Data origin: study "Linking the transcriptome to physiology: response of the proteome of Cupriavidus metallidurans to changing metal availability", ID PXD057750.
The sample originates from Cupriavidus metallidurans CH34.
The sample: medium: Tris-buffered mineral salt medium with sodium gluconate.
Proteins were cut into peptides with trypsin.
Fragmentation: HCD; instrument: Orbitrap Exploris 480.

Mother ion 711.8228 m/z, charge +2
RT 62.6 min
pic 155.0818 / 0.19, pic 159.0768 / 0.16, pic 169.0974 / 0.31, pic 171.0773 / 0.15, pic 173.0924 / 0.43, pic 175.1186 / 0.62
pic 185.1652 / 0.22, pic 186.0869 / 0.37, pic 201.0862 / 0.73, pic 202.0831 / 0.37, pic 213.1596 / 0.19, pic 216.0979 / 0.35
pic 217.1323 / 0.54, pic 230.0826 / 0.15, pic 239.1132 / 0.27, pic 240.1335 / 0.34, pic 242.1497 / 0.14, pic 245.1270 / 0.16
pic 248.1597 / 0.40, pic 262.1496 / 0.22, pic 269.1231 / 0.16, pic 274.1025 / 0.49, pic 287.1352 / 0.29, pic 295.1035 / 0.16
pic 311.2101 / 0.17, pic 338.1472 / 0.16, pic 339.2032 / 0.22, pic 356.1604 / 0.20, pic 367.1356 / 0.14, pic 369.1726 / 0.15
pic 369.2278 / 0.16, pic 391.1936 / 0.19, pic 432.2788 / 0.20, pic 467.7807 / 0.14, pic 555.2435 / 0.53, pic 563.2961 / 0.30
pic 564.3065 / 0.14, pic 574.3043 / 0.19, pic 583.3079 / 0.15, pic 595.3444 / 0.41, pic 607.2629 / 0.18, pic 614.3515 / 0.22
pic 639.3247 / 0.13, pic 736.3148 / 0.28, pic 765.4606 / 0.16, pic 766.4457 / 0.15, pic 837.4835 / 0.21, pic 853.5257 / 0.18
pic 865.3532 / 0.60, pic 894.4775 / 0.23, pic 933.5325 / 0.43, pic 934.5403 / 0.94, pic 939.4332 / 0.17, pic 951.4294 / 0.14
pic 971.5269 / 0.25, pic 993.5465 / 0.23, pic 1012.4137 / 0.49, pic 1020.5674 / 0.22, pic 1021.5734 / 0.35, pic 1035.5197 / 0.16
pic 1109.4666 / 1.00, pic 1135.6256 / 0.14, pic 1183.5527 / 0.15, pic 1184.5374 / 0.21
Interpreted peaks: 175.12 [y1 +R] | 262.15 [y2 +S] | 391.19 [y3 +E] | 607.26 [y5 +TD] | 736.31 [y6 +E] | 865.35 [y7 +E] | 1012.41 [y8 +F] | 1109.47 [y9 +P] | 555.24 [y9 2+] | 201.09 [b2 +AE] | 245.13 [y2-NH3] | 173.09 [a2]
Rank 1: AELPFEETDESR
Probability correct: 0.99
Alternative assignments: nothing close
Formula: C60H91N15O25
Precursor error: -0.0 ppm
Explained intensity: 30%
Bonds covered: 9 of 11
Protein's organism: Cupriavidus metallidurans
Measured neutral mass: 1421.631 Da
Order not fixed by the main ion series: A1-E2, T8-D9
Probably mixed in: GGATNSPAAVYALTK (2+, m/z 710.88): 186.09 [b3] | 248.16 [y2] | 287.14 [b4] | 432.28 [y4] | 595.34 [y5] | 933.53 [y9] | 1020.57 [y10]